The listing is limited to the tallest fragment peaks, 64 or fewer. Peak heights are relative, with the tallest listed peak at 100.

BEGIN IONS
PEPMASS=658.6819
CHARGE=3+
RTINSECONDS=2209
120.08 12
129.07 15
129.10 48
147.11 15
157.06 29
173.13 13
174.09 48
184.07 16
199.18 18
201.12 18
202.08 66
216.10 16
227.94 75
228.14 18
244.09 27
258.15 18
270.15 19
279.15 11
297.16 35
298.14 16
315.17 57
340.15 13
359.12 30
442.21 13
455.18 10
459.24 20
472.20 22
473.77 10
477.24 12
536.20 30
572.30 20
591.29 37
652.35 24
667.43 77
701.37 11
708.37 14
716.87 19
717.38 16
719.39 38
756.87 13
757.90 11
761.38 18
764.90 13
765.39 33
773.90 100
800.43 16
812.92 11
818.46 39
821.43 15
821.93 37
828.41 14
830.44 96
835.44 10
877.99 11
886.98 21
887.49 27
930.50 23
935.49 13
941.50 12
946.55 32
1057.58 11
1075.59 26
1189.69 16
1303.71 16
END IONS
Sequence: NSLLNEDLEKVKNW[+15.9949]QK [0.75]
Measured neutral mass: 1973.024 Da
Identified fragments: y1-H2O+ (129.10); y1+ (147.11); int SL-CO (173.13); a2+ (174.09); b2-H2O+ (184.07); int SL (201.12); b2+ (202.08); int NE-CO (216.10); int LN (228.14); int NE (244.09); y2-NH3+ (258.15); b3-H2O+ (297.16); b3-NH3+ (298.14); b3+ (315.17); int NED (359.12); y3-H2O+ (459.24); int LNED (472.20); y7++ (473.77); y3+ (477.24); y4+ (591.29); y10++ (652.35); y11-NH3++ (708.37); y11++ (716.87); y5+ (719.39); y12-H2O++ (764.90); y12-NH3++ (765.39); y12++ (773.90); y6+ (818.46); y13-H2O++ (821.43); y13-NH3++ (821.93); y13++ (830.44); y14-H2O++ (877.99); y14++ (886.98); y14++ isotope (887.49); y15++ (930.50); y7+ (946.55); y8-H2O+ (1057.58); y8+ (1075.59); y10+ (1303.71)

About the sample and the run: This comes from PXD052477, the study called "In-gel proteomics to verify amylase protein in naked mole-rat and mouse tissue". Species listed for the study: Mus musculus and Heterocephalus glaber. Sample details: extract: in-gel tryptic digest. The proteins were cleaved with trypsin. Acquisition: HCD on Orbitrap Exploris 480.